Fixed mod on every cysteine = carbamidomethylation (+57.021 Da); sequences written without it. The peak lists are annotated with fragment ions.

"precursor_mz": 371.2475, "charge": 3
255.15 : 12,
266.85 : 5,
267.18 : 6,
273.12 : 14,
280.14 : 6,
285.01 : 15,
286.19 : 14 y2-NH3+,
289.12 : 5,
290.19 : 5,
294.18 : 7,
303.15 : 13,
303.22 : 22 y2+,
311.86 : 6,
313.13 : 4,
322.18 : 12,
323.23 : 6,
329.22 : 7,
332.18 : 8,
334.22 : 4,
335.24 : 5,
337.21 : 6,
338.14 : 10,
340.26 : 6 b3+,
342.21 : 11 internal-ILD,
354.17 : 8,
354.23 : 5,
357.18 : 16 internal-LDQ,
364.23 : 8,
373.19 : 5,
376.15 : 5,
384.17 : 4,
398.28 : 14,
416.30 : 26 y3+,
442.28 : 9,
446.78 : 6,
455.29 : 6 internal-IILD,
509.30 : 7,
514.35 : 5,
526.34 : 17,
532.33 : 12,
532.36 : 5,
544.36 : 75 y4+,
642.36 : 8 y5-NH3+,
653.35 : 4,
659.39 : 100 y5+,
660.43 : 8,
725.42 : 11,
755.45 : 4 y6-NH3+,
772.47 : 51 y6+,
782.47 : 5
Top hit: LIILDQIKR
Conf.: very strong
Calculated monoisotopic mass: 1110.7125 Da
Error: +7.4 ppm
Explained intensity: 54%
Cleavages seen: 5 of 8
Protein match: Predicted protein (LOC123442535, F2CYA1)
Observed mass: 1110.721 Da
Order not fixed by the main ion series: K8-R9

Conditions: Sampled organism(s): Hordeum vulgare. The protein sample was treated with trypsin for digestion. The experiment used maXis as its mass spectrometer.